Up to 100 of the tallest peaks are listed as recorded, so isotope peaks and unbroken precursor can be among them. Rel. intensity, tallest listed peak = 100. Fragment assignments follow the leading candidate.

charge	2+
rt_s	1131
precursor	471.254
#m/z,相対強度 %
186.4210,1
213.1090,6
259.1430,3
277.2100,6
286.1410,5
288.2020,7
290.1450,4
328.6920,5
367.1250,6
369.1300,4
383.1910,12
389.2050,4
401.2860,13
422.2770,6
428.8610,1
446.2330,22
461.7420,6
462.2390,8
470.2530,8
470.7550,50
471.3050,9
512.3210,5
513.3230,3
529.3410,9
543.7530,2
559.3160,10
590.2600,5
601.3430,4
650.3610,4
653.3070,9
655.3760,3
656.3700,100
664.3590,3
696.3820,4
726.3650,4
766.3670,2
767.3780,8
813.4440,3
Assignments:
290.1450,y2 +DR
446.2330,y4 +GV
559.3160,y5 +I
656.3700,y6 +P
328.6920,y6²⁺
286.1410,b3 +GDL
383.1910,b4 +P
Best hit: GDLPIGVDR
Estimated confidence: 98%
Intensity explained: 44%
Observed mass: 940.493 Da
Residues whose order the peaks leave open: G1-L3, G6-V7, D8-R9

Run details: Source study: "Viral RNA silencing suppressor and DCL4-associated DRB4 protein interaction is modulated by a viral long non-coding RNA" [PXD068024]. The origin of the sample is Nicotiana benthamiana. Agroinfiltrated leaves; biotin 200 µM for 6 h; RIPA lysis, desalting, streptavidin bead enrichment, on-bead trypsin digestion; nanoElute 2 with timsTOF Pro 2, DDA. Anti-Flag immunoprecipitation runs on Q Exactive Plus. Sample conditions: material: leaf; treatment: TurboID-EYFP-p14 (bait); extract: streptavidin enrichment of biotinylated proteins; dose: 200 µM biotin; time: 40 h post-infiltration plus 6 h biotin; method: timsTOF Pro 2, DDA. The digestion used trypsin.